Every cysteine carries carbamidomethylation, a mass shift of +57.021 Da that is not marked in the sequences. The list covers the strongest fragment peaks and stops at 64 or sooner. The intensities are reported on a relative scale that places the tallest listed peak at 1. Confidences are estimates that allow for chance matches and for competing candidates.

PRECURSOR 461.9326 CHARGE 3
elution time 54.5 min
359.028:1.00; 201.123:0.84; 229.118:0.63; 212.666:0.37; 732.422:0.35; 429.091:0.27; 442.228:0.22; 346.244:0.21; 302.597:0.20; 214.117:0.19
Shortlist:
1. VEVNPLTGIDKAK, probable, 90%
Formula: C61H106N16O20
Calculated mass: 1382.7769 Da
Matched intensity: 57%
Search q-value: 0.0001
Protein: Succinate--CoA ligase [ADP-forming] subunit beta (sucC, A0AAD3X1V0)
Residues: 139-151
Stretches of unproven order: V1-E2, V3-N4, P5-L6, T7-D10, K11-K13
Peak annotations:
359.028:1.00 (?); 201.123:0.84 (a2); 229.118:0.63 (b2); 212.666:0.37 (?); 732.422:0.35 (y7); 429.091:0.27 (?); 442.228:0.22 (b4); 346.244:0.21 (y3); 302.597:0.20 (?); 214.117:0.19 (int VN)

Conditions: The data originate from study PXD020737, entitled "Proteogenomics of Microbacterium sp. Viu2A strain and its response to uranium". This sample is of Microbacterium sp. origin. Recorded for this sample: strain: Viu2A. Cleaved with trypsin. The instrument was Q Exactive HF.